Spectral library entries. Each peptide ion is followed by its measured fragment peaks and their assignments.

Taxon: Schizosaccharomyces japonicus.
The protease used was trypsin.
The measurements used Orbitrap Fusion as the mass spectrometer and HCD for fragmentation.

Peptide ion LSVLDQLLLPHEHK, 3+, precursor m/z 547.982
100.1715 | 238
101.4941 | 219
112.7557 | 257
112.7646 | 251
119.2433 | 295
131.0696 | 284
133.0739 | 381
133.0855 | 10000
133.5357 | 349
134.2362 | 240
135.1492 | 269
145.1110 | 294
150.7935 | 352
150.9145 | 311
151.0174 | 283
166.6601 | 297
169.0492 | 310
173.1279 | 780 a2
173.4772 | 4780
175.0954 | 370
177.1117 | 4048
201.1236 | 724 b2
221.1371 | 612
244.0926 | 682
274.4100 | 365
282.1821 | 592 b3-H2O
284.1703 | 428 y2
357.1776 | 1387 internal LDQ
403.5122 | 413
453.2070 | 368
470.2626 | 536 internal LDQL
503.3077 | 417
550.2702 | 549 y4
560.2780 | 476
563.0695 | 397
615.3324 | 1257 y10++
629.3064 | 607 y5-H2O
638.3470 | 470 b6-H2O
646.7979 | 603
647.3245 | 5840 y5
656.3624 | 555 b6
671.8794 | 1393 y11++
672.3797 | 1462 y11++ M+1
678.8026 | 1171
695.3678 | 473
700.3492 | 499
721.4077 | 563 y12++
721.9072 | 595 y12++ M+1
751.4298 | 423 b7-H2O
760.4084 | 2472 y6
764.9256 | 592 y13++
765.4324 | 1273
873.4926 | 2622 y7
881.4507 | 684
882.4297 | 533
986.5807 | 930 y8
P(correct): 0.99